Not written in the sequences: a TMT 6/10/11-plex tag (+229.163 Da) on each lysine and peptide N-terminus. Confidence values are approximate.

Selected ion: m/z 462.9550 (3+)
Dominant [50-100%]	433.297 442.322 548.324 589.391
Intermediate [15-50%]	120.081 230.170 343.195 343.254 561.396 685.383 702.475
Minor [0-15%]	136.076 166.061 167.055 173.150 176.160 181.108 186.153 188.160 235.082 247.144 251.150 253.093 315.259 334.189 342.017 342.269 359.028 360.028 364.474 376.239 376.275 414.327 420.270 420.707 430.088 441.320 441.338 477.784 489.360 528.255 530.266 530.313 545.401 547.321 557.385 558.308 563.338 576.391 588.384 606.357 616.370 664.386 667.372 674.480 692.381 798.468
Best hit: IVFIHDGK (high)
PTMs: only the fixed ones
Elemental formula: C60[13C]8H109N13[15N]2O15
Monoisotopic mass: 1385.8437 Da
Mass error: -0.4 ppm
Cleavages seen: 7 of 7
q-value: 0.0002
Protein match: Multidrug resistance protein homolog 65 (Mdr65, Q00748)
Location: 611-618
Measured neutral mass: 1385.843 Da
Order taken from the database: none
Fragment ions: 120.081 (imm. F), 230.170 (whole tag), 247.144 (int. VF), 251.150 (int. IH), 253.093 (int. HD), 315.259 (a1), 334.189 (y4-H2O++), 343.195 (y4++), 343.254 (b1), 376.275 (y1), 414.327 (a2), 420.270 (b5++), 433.297 (y2), 442.322 (b2), 477.784 (b6++), 530.313 (y3-H2O), 548.324 (y3), 561.396 (a3), 589.391 (b3), 667.372 (y4-H2O), 674.480 (a4), 685.383 (y4), 702.475 (b4), 798.468 (y5)

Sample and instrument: Sample species: Drosophila melanogaster. Proteins were digested with trypsin. Which instrument and fragmentation? Orbitrap Fusion and HCD.